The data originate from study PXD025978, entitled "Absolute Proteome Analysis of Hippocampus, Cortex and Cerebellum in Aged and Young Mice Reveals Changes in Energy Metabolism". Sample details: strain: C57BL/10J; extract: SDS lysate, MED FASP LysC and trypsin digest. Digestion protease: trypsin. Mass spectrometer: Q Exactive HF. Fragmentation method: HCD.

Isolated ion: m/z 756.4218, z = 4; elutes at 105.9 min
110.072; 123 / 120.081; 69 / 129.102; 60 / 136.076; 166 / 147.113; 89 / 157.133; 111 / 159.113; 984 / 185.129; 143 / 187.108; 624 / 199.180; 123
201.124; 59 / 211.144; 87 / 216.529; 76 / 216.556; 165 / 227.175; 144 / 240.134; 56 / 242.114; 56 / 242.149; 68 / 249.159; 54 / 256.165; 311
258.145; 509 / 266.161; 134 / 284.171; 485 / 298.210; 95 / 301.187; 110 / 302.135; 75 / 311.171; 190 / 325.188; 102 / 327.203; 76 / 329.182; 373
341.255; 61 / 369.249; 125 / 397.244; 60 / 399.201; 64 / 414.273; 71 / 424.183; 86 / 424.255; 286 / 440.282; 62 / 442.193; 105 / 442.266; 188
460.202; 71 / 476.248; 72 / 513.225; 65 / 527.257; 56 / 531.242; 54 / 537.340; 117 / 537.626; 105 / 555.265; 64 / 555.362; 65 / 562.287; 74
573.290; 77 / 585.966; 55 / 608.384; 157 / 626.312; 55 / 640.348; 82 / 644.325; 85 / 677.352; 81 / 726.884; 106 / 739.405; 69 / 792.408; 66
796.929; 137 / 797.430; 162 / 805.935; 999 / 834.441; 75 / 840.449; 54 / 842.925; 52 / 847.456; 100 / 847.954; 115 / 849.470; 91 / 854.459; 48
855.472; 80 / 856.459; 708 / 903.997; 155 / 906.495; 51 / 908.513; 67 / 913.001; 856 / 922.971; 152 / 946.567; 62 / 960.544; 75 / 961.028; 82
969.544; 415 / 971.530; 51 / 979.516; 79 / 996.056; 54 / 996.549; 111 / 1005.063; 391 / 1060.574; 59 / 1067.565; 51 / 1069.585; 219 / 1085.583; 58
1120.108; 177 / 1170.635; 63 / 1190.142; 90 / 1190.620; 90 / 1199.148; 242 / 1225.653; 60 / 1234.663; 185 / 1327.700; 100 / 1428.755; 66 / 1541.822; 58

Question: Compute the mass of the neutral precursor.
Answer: Taking the proton mass 1.00728 off the m/z and then multiplying by 4 gives 3021.658 Da.

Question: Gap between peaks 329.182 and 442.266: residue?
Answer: The residue matching the gap of 113.084 is leucine or isoleucine (L/I), residue mass 113.084.

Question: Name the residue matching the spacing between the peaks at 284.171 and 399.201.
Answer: The separation is 115.030, consistent with aspartate (D) at residue mass 115.027.

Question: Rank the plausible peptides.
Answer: SVAALLAGTTEAILTPFERVQTLLQDHK (99%)

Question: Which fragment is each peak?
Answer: 110.07 -> imm H | 120.08 -> imm F | 129.10 -> y1-H2O+ | 147.11 -> y1+ | 157.13 -> internal AL-CO | 159.11 -> a2+ | 185.13 -> internal AL | 187.11 -> b2+ | 199.18 -> internal LL-CO | 227.18 -> internal LL | 240.13 -> b3-H2O+ | 242.15 -> internal LQ | 256.17 -> internal AAL | 258.15 -> b3+ | 266.16 -> y2-H2O+ | 284.17 -> y2+ | 298.21 -> internal ALL | 301.19 -> a4+ | 302.14 -> internal TEA | 311.17 -> b4-H2O+ | 329.18 -> b4+ | 369.25 -> internal AALL | 399.20 -> y3+ | 414.27 -> a5+ | 424.26 -> b5-H2O+ | 442.27 -> b5+ | 527.26 -> y4+ | 537.34 -> b6-H2O+ | 537.63 -> y13+++ | 796.93 -> y13-H2O++ | 797.43 -> y13-NH3++ | 805.94 -> y13++ | 847.46 -> y14-H2O++ | 847.95 -> y14-NH3++ | 856.46 -> y14++ | 904.00 -> y15-H2O++ | 913.00 -> y15++ | 960.54 -> y16-H2O++ | 961.03 -> y16-NH3++ | 969.54 -> y16++ | 971.53 -> b19++ | 996.06 -> y17-H2O++ | 1005.06 -> y17++ | 1060.57 -> y18-H2O++ | 1067.57 -> b12-H2O+ | 1069.59 -> y18++ | 1085.58 -> b12+ | 1120.11 -> y19++ | 1170.64 -> y20++ | 1190.14 -> y21-H2O++ | 1190.62 -> y21-NH3++ | 1199.15 -> y21++ | 1225.65 -> y22-H2O++ | 1234.66 -> y22++

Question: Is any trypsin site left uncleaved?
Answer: The peptide has 1, after R19.

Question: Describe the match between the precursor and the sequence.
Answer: Expected m/z 756.4197; deviation +2.7 ppm.

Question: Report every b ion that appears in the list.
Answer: b2, b3, b4, b5, b12 and b19.